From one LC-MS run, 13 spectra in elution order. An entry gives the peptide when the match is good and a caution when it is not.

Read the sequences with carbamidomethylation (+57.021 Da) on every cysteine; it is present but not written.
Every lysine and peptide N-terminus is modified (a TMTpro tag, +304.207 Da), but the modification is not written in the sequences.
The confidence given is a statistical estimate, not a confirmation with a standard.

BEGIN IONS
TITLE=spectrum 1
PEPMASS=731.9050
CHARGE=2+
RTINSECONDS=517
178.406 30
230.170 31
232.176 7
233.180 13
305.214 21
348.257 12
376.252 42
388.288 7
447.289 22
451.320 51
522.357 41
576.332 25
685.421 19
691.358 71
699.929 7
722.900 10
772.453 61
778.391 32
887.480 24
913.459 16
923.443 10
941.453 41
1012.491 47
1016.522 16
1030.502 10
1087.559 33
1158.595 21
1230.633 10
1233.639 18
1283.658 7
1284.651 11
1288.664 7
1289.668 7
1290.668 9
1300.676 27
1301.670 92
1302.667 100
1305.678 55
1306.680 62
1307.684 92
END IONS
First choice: AAEDSYAK (confidence 0.99)
Precursor error: -0.4 ppm
Bond coverage: 7 of 7
Stretches of unproven order: none
Peak assignments: y1 = 451.320, y2 = 522.357, y3 = 685.421, y4 = 772.453, y5 = 887.480, y6 = 1016.522, y7 = 1087.559, b1 = 376.252, b2 = 447.289, b3 = 576.332, b4 = 691.358, b5 = 778.391, b6 = 941.453, b7 = 1012.491, b6-H2O = 923.443, a1 = 348.257, a6 = 913.459, prec-H2O 2+ = 722.900, intact tag = 305.214

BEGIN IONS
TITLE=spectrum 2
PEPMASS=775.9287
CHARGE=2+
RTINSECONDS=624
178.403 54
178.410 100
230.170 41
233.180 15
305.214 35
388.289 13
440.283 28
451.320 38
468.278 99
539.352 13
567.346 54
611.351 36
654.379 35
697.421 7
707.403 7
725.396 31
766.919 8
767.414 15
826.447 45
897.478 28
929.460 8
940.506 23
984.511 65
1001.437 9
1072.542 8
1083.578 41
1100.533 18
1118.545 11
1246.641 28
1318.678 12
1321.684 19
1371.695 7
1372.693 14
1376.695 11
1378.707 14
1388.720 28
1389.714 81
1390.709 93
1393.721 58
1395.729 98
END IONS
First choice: YVSATNCK (confidence 0.99)
Precursor error: +0.6 ppm
Bond coverage: 6 of 7
Stretches of unproven order: A4-T5
Peak assignments: y1 = 451.320, y2 = 611.351, y3 = 725.396, y5 = 897.478, y6 = 984.511, y7 = 1083.578, b1 = 468.278, b2 = 567.346, b3 = 654.379, b6 = 940.506, b7 = 1100.533, b4-H2O = 707.403, a1 = 440.283, a2 = 539.352, a7 = 1072.542, prec-H2O 2+ = 766.919, prec-NH3 2+ = 767.414, intact tag = 305.214

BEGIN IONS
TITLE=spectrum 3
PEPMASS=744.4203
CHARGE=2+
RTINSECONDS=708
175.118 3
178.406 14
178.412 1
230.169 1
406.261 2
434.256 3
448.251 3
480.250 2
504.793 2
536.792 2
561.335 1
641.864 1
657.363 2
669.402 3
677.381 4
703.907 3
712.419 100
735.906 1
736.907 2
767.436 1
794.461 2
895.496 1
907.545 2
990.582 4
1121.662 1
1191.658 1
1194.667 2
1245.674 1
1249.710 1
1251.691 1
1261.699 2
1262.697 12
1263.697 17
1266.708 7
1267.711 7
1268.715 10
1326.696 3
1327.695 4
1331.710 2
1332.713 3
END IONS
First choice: EM(+15.99)LHQIIQR (confidence 0.90)
Precursor error: +0.7 ppm
Bond coverage: 6 of 8
Stretches of unproven order: H4-Q5, I7-Q8
Peak assignments: y1 = 175.118, y6 = 794.461, y7 = 907.545, b1 = 434.256, b5 2+ = 480.250, b6 2+ = 536.792, b8 2+ = 657.363, y8-CH4SO = 990.582, b4-CH4SO = 767.436, b5-CH4SO = 895.496, b7-CH4SO = 1121.662, a1 = 406.261, prec-CH4SO 2+ = 712.419, prec-NH3 2+ = 735.906

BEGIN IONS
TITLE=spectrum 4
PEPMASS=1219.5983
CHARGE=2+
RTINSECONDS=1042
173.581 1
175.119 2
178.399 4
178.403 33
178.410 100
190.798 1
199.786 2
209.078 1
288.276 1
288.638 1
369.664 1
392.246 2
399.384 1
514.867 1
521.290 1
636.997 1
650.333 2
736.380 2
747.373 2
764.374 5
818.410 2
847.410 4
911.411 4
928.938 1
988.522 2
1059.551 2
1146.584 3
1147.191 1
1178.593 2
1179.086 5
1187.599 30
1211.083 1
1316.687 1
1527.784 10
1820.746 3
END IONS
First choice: SEENM(+15.99)PGGGLSAGLASANSNVR (confidence 0.99)
Precursor error: -0.3 ppm
Bond coverage: 12 of 21
Stretches of unproven order: P6-G8, G9-L10, G13-L14, S16-V21
Peak assignments: y1 = 175.119, y7 = 747.373, y8 = 818.410, y10 = 988.522, y11 = 1059.551, y12 = 1146.584, y14 = 1316.687, y17 = 1527.784, b1 = 392.246, b2 = 521.290, b3 = 650.333, b4 = 764.374, b5 = 911.411, b5-CH4SO = 847.410, a4 = 736.380, prec-CH4SO 2+ = 1187.599, prec-NH3 2+ = 1211.083

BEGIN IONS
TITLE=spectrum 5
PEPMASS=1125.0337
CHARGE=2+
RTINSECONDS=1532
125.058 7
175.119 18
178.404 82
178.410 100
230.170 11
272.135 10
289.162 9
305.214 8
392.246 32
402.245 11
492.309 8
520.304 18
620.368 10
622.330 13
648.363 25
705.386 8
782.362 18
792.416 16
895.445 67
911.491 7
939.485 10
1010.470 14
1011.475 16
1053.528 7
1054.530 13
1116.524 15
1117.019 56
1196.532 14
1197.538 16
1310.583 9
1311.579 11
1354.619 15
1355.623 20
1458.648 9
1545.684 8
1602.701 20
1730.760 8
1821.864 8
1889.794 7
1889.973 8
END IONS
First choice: SQQGSFNGEDICGYINR (confidence 0.99)
Precursor error: +1.1 ppm
Bond coverage: 14 of 16
Stretches of unproven order: G8-E9, G13-Y14
Peak assignments: y1 = 175.119, y2 = 289.162, y3 = 402.245, y5 = 622.330, y6 = 782.362, y7 = 895.445, y8 = 1010.470, y10 = 1196.532, y11 = 1310.583, b1 = 392.246, b2 = 520.304, b3 = 648.363, b4 = 705.386, b5 = 792.416, b6 = 939.485, b7 = 1053.528, b10 = 1354.619, y2-NH3 = 272.135, a2 = 492.309, a3 = 620.368, a6 = 911.491, prec-NH3 2+ = 1116.524, intact tag = 305.214, y8 iso1 = 1011.475, y10 iso1 = 1197.538, y11 iso1 = 1311.579, b10 iso1 = 1355.623

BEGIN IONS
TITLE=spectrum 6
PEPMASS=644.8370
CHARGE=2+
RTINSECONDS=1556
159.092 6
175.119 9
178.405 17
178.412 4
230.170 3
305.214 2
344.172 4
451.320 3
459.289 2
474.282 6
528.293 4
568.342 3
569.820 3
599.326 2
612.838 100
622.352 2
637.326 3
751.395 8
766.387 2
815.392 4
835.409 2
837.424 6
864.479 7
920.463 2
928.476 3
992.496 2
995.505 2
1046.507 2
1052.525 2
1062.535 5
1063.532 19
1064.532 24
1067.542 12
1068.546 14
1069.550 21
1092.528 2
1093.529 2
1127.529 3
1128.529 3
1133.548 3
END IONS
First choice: M(+15.99)AYELWR (confidence 0.90)
Precursor error: -0.9 ppm
Bond coverage: 5 of 6
Stretches of unproven order: Y3-E4
Peak assignments: y1 = 175.119, y3 = 474.282, y5 = 766.387, y6 = 837.424, b4 = 815.392, b5 = 928.476, y2-NH3 = 344.172, b2-CH4SO = 459.289, b3-CH4SO = 622.352, b4-CH4SO = 751.395, b5-CH4SO = 864.479, prec-CH4SO 2+ = 612.838, W immonium = 159.092, intact tag = 305.214

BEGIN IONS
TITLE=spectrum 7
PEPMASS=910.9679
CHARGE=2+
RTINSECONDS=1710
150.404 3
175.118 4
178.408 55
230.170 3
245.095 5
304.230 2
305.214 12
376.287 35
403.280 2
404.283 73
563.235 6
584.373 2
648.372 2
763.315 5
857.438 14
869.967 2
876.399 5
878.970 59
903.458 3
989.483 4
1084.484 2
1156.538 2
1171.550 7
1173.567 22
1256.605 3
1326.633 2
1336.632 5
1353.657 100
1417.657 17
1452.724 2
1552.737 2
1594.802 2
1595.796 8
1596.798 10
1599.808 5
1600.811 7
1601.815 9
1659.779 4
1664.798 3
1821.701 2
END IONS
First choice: VPM(+15.99)PSLIAENNCR (confidence 0.99)
Precursor error: -1.8 ppm
Bond coverage: 7 of 12
Stretches of unproven order: P2-M3, P4-S5, A8-E9, N10-C12
Peak assignments: y1 = 175.118, y4 = 563.235, y6 = 763.315, y7 = 876.399, y8 = 989.483, y10 = 1173.567, y12 = 1417.657, b1 = 404.283, b3 = 648.372, y10-NH3 = 1156.538, y11-CH4SO = 1256.605, y12-CH4SO = 1353.657, b3-CH4SO = 584.373, a1 = 376.287, prec-CH4SO 2+ = 878.970, intact tag = 305.214

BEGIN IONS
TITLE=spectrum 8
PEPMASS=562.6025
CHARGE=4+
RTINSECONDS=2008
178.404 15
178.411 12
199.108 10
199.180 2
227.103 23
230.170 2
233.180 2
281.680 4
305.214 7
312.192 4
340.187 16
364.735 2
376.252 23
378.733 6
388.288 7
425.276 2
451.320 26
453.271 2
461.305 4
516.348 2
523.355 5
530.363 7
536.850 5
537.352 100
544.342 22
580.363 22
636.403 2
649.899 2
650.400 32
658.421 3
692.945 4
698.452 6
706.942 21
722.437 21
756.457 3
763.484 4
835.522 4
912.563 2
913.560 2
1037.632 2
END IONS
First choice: APAPKPELIAAEK (confidence 0.99)
Precursor error: -0.5 ppm
Bond coverage: 8 of 12
Stretches of unproven order: P2-A3, P4-K5, P6-E7
Peak assignments: y1 = 451.320, y2 = 580.363, y4 = 722.437, y5 = 835.522, b1 = 376.252, b3 = 544.342, b5 2+ = 537.352, b7 2+ = 650.400, b8 2+ = 706.942, b9 2+ = 763.484, y2-H2O 2+ = 281.680, a3 = 516.348, internal PE-CO = 199.108, internal PE = 227.103, internal PEL = 340.187, internal PELI = 453.271, internal PK = 530.363, internal PAPK = 698.452, internal PKPE = 756.457, intact tag = 305.214

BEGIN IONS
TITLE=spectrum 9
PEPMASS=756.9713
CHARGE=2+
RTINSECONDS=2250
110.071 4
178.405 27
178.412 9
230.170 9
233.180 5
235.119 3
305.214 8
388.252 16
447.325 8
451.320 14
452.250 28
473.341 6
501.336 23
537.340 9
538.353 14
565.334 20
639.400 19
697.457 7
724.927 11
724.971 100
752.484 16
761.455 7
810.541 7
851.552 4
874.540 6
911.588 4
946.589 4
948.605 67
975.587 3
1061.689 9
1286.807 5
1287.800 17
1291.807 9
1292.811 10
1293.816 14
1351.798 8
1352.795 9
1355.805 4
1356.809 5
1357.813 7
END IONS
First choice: M(+15.99)IPVLTSK (confidence 0.99)
Precursor error: +2.5 ppm
Bond coverage: 7 of 7
Stretches of unproven order: none
Peak assignments: y1 = 451.320, y2 = 538.353, y3 = 639.400, y4 = 752.484, y5 = 851.552, y6 = 948.605, y7 = 1061.689, b1 = 452.250, b2 = 565.334, b4 = 761.455, b5 = 874.540, b6 = 975.587, b2-CH4SO = 501.336, b4-CH4SO = 697.457, b5-CH4SO = 810.541, b6-CH4SO = 911.588, a2 = 537.340, prec-CH4SO 2+ = 724.971, intact tag = 305.214

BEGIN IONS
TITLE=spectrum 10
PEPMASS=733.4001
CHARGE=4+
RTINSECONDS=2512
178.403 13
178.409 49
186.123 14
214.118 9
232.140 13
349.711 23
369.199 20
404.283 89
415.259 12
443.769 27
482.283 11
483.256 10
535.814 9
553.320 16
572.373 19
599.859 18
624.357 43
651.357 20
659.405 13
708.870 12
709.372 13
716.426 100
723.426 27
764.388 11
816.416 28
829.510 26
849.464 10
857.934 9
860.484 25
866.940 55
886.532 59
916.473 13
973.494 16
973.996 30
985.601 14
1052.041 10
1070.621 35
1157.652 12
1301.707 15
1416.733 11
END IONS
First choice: VPASGLGVNVTSQDGSSPLHVAALHGR (confidence 0.99)
Precursor error: +0.6 ppm
Bond coverage: 21 of 26
Stretches of unproven order: P2-A3, S12-Q13, G15-S16, P18-L19, G26-R27
Peak assignments: y2 = 232.140, y3 = 369.199, y4 = 482.283, y5 = 553.320, y6 = 624.357, y7 = 723.426, y8 = 860.484, y10 = 1070.621, y10 2+ = 535.814, y11 = 1157.652, y13 = 1301.707, y13 2+ = 651.357, y14 = 1416.733, y14 2+ = 708.870, y16 2+ = 816.416, y17 2+ = 866.940, y18 2+ = 916.473, y19 2+ = 973.494, b1 = 404.283, b3 = 572.373, b4 = 659.405, b5 = 716.426, b6 = 829.510, b7 = 886.532, b8 = 985.601, y15-NH3 2+ = 764.388, y17-H2O 2+ = 857.934, internal VN-CO = 186.123, internal VN = 214.118, internal PASGLG = 483.256, y14 2+ iso1 = 709.372, y19 2+ iso1 = 973.996

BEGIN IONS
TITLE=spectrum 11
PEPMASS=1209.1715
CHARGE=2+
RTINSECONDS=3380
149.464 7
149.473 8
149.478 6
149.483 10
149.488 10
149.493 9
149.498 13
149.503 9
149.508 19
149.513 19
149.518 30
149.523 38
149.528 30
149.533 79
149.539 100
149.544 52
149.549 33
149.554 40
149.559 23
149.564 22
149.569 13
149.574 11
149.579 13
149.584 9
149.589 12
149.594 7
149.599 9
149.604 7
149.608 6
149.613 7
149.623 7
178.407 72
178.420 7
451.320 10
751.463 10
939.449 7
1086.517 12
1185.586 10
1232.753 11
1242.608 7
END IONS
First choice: RM(+15.99)SDEFVDSFKK (confidence 0.75); alternatively GYENGNFVGPTIISNVK (confidence 0.10)
More than one peptide fits the precursor and some of the fragments.
Peak assignments (best match): y1 = 451.320, y5 = 1232.753, b5 = 939.449, b6 = 1086.517, b7 = 1185.586

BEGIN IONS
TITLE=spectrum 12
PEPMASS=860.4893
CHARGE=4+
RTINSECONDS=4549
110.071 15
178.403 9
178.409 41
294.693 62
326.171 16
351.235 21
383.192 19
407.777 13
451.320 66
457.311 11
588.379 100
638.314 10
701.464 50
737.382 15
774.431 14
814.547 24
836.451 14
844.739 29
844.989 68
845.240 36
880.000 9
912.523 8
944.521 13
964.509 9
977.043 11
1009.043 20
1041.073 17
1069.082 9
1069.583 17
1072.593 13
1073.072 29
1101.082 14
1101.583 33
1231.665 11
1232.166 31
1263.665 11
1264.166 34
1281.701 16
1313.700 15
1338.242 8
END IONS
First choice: GM(+15.99)EVVQLNLSRPIEEQGPLDVIIHK (confidence 0.90)
Precursor error: +2.3 ppm
Bond coverage: 11 of 24
Stretches of unproven order: G1-E3, L7-R11, P12-G17, P18-D20
Peak assignments: y1 = 451.320, y2 = 588.379, y2 2+ = 294.693, y3 = 701.464, y3 2+ = 351.235, y4 = 814.547, y4 2+ = 407.777, y5 2+ = 457.311, b3 = 638.314, b4 = 737.382, b5 = 836.451, b6 = 964.509, b11 2+ = 774.431, b17 2+ = 1101.082, b20 2+ = 1263.665, internal PLD = 326.171, internal GPLD = 383.192, H immonium = 110.071, b17 2+ iso1 = 1101.583

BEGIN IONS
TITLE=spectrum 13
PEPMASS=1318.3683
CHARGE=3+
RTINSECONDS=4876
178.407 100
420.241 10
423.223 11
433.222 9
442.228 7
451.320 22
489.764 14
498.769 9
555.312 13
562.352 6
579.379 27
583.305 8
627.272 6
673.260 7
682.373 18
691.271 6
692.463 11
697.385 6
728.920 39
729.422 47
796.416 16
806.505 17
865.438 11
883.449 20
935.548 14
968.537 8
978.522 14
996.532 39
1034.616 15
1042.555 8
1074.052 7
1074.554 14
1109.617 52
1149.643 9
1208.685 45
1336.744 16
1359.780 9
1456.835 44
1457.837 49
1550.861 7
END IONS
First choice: DYVNSLLVQGGVGSLPGTSNSM(+15.99)PPLDVENIQK (confidence 0.99)
Precursor error: +2.1 ppm
Bond coverage: 19 of 31
Stretches of unproven order: G10-L15, P16-M22, P24-L25
Peak assignments: y1 = 451.320, y2 = 579.379, y3 = 692.463, y4 = 806.505, y5 = 935.548, y6 = 1034.616, y7 = 1149.643, y9 = 1359.780, y10 = 1456.835, y10 2+ = 728.920, y17 2+ = 1074.052, b1 = 420.241, b2 = 583.305, b3 = 682.373, b4 = 796.416, b5 = 883.449, b6 = 996.532, b7 = 1109.617, b8 = 1208.685, b9 = 1336.744, y2-NH3 = 562.352, b5-H2O = 865.438, b6-H2O = 978.522, a2 = 555.312, a6 = 968.537, internal PPLD = 423.223, y10 2+ iso1 = 729.422, y17 2+ iso1 = 1074.554, y10 iso1 = 1457.837

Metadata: Sample source (organism): Homo sapiens. enzyme=trypsin. Acquisition: HCD on Orbitrap Fusion Lumos.